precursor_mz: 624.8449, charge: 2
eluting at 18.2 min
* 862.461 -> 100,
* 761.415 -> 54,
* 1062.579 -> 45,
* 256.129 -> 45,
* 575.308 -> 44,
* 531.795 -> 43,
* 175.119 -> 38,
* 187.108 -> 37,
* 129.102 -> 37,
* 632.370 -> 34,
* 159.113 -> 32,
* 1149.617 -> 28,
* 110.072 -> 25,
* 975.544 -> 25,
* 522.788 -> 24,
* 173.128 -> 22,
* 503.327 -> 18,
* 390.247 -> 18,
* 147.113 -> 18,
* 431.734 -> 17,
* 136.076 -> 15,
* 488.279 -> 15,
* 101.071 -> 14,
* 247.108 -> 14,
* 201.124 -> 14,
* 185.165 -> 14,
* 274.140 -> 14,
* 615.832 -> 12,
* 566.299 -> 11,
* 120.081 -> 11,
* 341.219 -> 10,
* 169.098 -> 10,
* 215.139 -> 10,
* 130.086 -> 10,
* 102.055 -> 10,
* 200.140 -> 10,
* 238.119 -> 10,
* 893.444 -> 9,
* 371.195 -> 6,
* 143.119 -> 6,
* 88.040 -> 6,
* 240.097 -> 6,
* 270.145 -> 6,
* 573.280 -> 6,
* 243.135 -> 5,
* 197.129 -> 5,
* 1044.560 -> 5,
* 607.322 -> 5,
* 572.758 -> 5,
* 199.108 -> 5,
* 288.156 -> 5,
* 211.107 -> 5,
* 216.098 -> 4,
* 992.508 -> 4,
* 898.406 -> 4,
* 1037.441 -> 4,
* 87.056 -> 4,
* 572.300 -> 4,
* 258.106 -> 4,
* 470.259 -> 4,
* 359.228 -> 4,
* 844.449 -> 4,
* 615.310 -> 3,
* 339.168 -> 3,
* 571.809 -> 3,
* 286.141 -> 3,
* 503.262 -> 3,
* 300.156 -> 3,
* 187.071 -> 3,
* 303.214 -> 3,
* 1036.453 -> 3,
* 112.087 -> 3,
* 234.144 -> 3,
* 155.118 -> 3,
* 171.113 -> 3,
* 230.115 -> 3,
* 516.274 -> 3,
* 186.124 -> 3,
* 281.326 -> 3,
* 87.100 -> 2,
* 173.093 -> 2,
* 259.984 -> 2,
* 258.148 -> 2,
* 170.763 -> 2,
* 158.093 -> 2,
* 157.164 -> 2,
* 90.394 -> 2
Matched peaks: {"y1": 175.119, "y2": 303.214, "y3": 390.247, "y4": 503.327, "y5": 632.370, "y6": 761.415, "y7": 862.461, "y7(2+)": 431.734, "y8": 975.544, "y9": 1062.579, "y9(2+)": 531.795, "y10": 1149.617, "y10(2+)": 575.308, "b2": 187.108, "b3": 274.140, "b5": 488.279, "y1-NH3": 158.093, "y7-H2O": 844.449, "y9-H2O": 1044.560, "y9-H2O(2+)": 522.788, "y10-H2O(2+)": 566.299, "b2-H2O": 169.098, "b3-H2O": 256.129, "b5-H2O": 470.259, "a2": 159.113, "p-H2O(2+)": 615.832, "internal SL-CO": 173.128, "internal LT-H2O": 197.129, "internal SL": 201.124, "internal LT": 215.139, "internal EI": 243.135, "internal SSL-H2O": 270.145, "internal SSL": 288.156, "imm(E)": 102.055, "imm(R-NH3)": 112.087}
Plausible peptides:
1) VSSLTEEISKR | high, 99%
Chemical formula: C52H93N15O20; Theoretical neutral mass: 1247.6721 Da; Matched intensity: 69%; Bond coverage: 10 of 10; Organism: Homo sapiens

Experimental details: The origin of the sample is Homo sapiens. Experimental condition: run type: fraction series; strain: Hep3B; material: cells; health: hepatocellular carcinoma; method: Q Exactive, data-dependent LC-MS/MS; fraction: fraction 2. Tandem mass spectra were obtained by HCD.